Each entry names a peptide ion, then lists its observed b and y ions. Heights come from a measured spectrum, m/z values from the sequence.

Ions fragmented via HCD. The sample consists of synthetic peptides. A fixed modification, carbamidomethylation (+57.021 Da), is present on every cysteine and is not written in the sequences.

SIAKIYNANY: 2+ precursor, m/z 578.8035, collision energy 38
182.081 [88] (y1+)
201.123 [100] (b2+)
272.160 [23] (b3+)
296.124 [29] (y2+)
367.161 [5] (y3+)
395.727 [4] (b7++)
400.255 [30] (b4+)
481.204 [4] (y4+)
513.340 [84] (b5+)
676.403 [39] (b6+)
790.446 [33] (b7+)
861.483 [21] (b8+)
885.446 [4] (y7+)
956.484 [14] (y8+)
975.526 [4] (b9+)

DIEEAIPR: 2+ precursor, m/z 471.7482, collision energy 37
175.119 [20] (y1+)
229.118 [27] (b2+)
272.172 [79] (y2+)
358.161 [5] (b3+)
385.256 [15] (y3+)
456.293 [62] (y4+)
487.203 [1] (b4+)
585.336 [55] (y5+)
714.378 [100] (y6+)

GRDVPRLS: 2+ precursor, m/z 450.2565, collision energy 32
106.050 [9] (y1+)
214.130 [11] (b2+)
219.134 [11] (y2+)
263.143 [6] (b5++)
329.157 [40] (b3+)
341.193 [100] (b6++)
375.235 [9] (y3+)
397.735 [10] (b7++)
421.746 [7] (y7++)
428.225 [52] (b4+)
472.288 [66] (y4+)
571.356 [56] (y5+)
686.383 [62] (y6+)

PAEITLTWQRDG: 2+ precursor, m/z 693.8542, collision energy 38
169.097 [78] (b2+)
191.066 [2] (y2+)
298.140 [100] (b3+)
347.167 [8] (y3+)
411.224 [9] (b4+)
475.226 [9] (y4+)
512.271 [4] (b5+)
661.305 [12] (y5+)
762.353 [23] (y6+)
875.437 [16] (y7+)
976.485 [25] (y8+)
1089.569 [8] (y9+)
1218.611 [4] (y10+)

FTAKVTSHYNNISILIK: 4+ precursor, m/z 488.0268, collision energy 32
147.113 [31] (y1+)
187.144 [2] (y3++)
243.686 [2] (y4++)
249.123 [13] (b2+)
260.197 [37] (y2+)
373.281 [39] (y3+)
383.861 [3] (b10+++)
421.875 [1] (b11+++)
436.735 [14] (b8++)
448.255 [4] (b4+)
486.365 [28] (y4+)
488.581 [3] (b13+++)
518.267 [10] (b9++)
547.324 [5] (b5+)
573.397 [90] (y5+)
575.288 [42] (b10++)
632.309 [100] (b11++)
648.372 [3] (b6+)
686.481 [2] (y6+)
688.852 [5] (b12++)
701.888 [2] (y12++)
732.367 [3] (b13++)
735.404 [3] (b7+)
872.462 [9] (b8+)
1035.526 [2] (b9+)

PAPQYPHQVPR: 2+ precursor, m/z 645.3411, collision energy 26
169.097 [5] (b2+)
272.172 [5] (y2+)
371.240 [2] (y3+)
394.208 [4] (b4+)
448.741 [4] (y7++)
557.272 [6] (b5+)
561.296 [100] (y9++)
596.815 [11] (y10++)
733.410 [29] (y6+)
896.474 [11] (y7+)
1018.510 [2] (b9+)
1121.585 [7] (y9+)

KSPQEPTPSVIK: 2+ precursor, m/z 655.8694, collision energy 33
147.113 [30] (y1+)
216.134 [10] (b2+)
260.197 [22] (y2+)
359.265 [3] (y3+)
371.229 [2] (y7++)
441.246 [2] (b4+)
446.297 [1] (y4+)
476.740 [3] (b9++)
499.779 [3] (y9++)
526.275 [2] (b10++)
543.350 [22] (y5+)
548.306 [100] (y10++)
570.288 [8] (b5+)
582.817 [4] (b11++)
591.822 [13] (y11++)
644.398 [3] (y6+)
741.451 [61] (y7+)
768.389 [8] (b7+)
870.493 [27] (y8+)
952.473 [7] (b9+)
998.552 [8] (y9+)
1051.542 [20] (b10+)
1095.604 [32] (y10+)
1164.626 [12] (b11+)
1182.636 [16] (y11+)

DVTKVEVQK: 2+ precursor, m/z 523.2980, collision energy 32
147.113 [40] (y1+)
215.103 [49] (b2+)
275.171 [19] (y2+)
316.150 [14] (b3+)
365.727 [16] (y6++)
374.240 [24] (y3+)
416.250 [68] (y7++)
444.245 [3] (b4+)
465.785 [16] (y8++)
503.282 [29] (y4+)
543.314 [16] (b5+)
602.351 [81] (y5+)
672.356 [32] (b6+)
730.446 [48] (y6+)
771.425 [24] (b7+)
831.493 [100] (y7+)
899.483 [6] (b8+)